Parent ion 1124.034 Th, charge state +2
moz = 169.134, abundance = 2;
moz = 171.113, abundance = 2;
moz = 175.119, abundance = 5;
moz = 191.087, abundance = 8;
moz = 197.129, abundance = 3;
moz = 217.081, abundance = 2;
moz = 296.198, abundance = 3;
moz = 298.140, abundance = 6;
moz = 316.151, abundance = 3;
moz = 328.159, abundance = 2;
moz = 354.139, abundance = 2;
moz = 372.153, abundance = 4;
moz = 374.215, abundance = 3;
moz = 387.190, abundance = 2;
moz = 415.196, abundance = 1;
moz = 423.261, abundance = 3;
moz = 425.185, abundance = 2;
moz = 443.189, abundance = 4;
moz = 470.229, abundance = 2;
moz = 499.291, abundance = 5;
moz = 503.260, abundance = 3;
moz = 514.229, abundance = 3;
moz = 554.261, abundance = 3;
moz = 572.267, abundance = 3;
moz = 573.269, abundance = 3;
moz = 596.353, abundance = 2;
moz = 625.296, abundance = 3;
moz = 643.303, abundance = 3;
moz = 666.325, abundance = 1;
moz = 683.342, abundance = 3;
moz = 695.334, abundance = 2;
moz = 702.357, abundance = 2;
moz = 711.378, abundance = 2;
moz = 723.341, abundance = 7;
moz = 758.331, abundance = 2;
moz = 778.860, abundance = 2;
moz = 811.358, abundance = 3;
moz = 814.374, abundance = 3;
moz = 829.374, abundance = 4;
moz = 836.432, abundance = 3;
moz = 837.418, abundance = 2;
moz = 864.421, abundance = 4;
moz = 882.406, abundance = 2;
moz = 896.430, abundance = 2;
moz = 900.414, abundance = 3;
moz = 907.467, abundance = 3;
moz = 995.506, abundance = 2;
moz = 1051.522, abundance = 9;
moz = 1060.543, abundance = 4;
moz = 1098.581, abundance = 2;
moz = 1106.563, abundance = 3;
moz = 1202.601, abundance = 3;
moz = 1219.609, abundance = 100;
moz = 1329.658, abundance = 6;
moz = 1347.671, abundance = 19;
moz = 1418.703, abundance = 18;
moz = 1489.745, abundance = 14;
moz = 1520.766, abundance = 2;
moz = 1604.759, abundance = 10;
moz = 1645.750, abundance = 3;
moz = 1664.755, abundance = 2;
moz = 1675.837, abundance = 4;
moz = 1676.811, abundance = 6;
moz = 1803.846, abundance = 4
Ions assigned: y1 (175.119), y3 (374.215), y4 (503.260), y5 (666.325), y6 (723.341), y7 (836.432), y8 (907.467), y10 (1051.522), y12 (1219.609), y13 (1347.671), y14 (1418.703), y15 (1489.745), y16 (1604.759), y17 (1675.837), y19 (1803.846), b2 (217.081), b3 (316.151), b4 (387.190), b7 (572.267), b8 (643.303), b9 (758.331), b10 (829.374), b11 (900.414), y12-NH3 (1202.601), y13-H2O (1329.658), b3-H2O (298.140), b7-H2O (554.261), b8-H2O (625.296), b10-H2O (811.358), b11-H2O (882.406), internal-VA (171.113)
Top candidate: DTVAGGAADAAQPAGSALGYEQAR
Est. probability: 99%
Modified residues: none | Elemental formula: C93H147N29O36 | Intensity explained: 73% | Bond coverage: 18 of 23 | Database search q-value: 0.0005 | Species: Streptomyces rimosus | Cleavage: one end was not made by the enzyme

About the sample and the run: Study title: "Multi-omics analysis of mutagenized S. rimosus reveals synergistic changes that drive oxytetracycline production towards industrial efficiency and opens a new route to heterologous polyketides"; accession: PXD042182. The sample was taken from Streptomyces rimosus subsp. rimosus. The sample: material: cells. Peptides were produced with trypsin as the protease. The instrument used was Q Exactive HF. The peak lists were processed by MaxQuant, which moves fragments of known charge to their 1+ m/z.